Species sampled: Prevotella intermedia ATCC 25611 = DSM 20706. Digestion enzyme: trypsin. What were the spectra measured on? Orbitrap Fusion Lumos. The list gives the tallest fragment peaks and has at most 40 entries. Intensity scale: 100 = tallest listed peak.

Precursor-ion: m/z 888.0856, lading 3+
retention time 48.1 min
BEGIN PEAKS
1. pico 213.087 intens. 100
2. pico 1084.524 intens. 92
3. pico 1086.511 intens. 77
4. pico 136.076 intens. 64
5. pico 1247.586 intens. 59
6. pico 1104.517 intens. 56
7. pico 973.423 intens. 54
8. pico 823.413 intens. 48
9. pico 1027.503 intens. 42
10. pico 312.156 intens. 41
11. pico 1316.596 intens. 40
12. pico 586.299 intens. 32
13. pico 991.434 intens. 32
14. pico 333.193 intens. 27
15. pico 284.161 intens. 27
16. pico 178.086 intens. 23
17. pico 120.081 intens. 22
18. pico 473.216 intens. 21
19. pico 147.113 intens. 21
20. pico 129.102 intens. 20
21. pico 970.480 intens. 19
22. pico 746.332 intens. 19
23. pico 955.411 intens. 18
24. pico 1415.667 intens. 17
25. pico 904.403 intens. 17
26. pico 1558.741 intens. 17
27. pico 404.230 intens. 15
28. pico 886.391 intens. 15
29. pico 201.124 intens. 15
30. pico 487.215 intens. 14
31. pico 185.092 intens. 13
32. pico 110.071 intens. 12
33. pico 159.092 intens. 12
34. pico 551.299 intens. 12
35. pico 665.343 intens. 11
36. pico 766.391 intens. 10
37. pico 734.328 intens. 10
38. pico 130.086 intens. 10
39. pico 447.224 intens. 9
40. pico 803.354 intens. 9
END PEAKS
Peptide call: ATYHLC(cam)GTSLPDVYGGFGTNFAWK
Est. probability: 99%
Intensity explained: 93% | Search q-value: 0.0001 | Neutral mass: 2661.235 Da | Order not shown by the fragments: A1-H4, P11-D12
Marked peaks:
m/z 147.113: y1
m/z 333.193: y2
m/z 404.230: y3
m/z 551.299: y4
m/z 665.343: y5
m/z 766.391: y6
m/z 823.413: y7
m/z 970.480: y8
m/z 1027.503: y9
m/z 1084.524: y10
m/z 1247.586: y11
m/z 1558.741: y14
m/z 473.216: b4
m/z 586.299: b5
m/z 746.332: b6
m/z 803.354: b7
m/z 904.403: b8
m/z 991.434: b9
m/z 1104.517: b10
m/z 1316.596: b12
m/z 1415.667: b13
m/z 129.102: y1-H2O
m/z 130.086: y1-NH3
m/z 886.391: b8-H2O
m/z 973.423: b9-H2O
m/z 487.215: b9-H2O²⁺
m/z 1086.511: b10-H2O
m/z 185.092: int. PD-CO
m/z 201.124: int. SL
m/z 213.087: int. PD
m/z 312.156: int. PDV
m/z 110.071: immonium H
m/z 120.081: immonium F
m/z 136.076: immonium Y
m/z 159.092: immonium W